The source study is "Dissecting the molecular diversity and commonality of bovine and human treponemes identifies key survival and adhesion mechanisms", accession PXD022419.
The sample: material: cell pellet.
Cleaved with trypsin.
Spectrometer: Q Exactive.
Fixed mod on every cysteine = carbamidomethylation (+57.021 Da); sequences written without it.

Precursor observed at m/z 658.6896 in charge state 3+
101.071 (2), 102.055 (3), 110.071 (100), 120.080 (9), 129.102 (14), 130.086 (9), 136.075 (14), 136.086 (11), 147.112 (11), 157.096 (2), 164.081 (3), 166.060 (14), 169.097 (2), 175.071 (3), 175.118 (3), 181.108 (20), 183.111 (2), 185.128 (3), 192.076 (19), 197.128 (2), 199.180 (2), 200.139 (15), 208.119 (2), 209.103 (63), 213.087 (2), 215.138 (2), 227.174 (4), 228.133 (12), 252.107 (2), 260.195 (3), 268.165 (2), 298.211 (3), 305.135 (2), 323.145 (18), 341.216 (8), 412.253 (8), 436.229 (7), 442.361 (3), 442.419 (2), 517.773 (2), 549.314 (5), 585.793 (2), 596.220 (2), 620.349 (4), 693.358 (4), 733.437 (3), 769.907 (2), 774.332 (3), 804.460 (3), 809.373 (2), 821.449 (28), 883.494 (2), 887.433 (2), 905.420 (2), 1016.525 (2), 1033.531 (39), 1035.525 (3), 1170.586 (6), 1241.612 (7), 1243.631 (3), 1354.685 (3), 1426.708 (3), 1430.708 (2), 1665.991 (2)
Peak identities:
mz,ion
147.112,y1
260.195,y2
821.449,y6
1033.531,y8
1170.586,y9
585.793,y9 2+
1241.612,y10
769.907,y13 2+
209.103,b2
323.145,b3
436.229,b4
549.314,b5
620.349,b6
733.437,b7
804.460,b8
129.102,y1-H2O
130.086,y1-NH3
305.135,b3-H2O
181.108,a2
185.128,int IA
199.180,int LI-CO
200.139,int NL-CO
213.087,int PD
227.174,int LI
228.133,int NL
252.107,int HN
298.211,int LIA
341.216,int NLI
412.253,int NLIA
102.055,imm(E)
110.071,imm(H)
120.080,imm(F)
Top candidate: AHNLIAIAHPDFREELK - 0.99
Modified residues: none
Elemental formula: C89H140N26O25
Monoisotopic mass: 1973.0483 Da
Precursor mass error: -0.7 ppm
Matched intensity: 77%
Cleavages seen: 11 of 16
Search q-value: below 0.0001
Protein match: 4-hydroxybutyrate CoA-transferase (HMPREF9195_01873, A0AA87NTL5)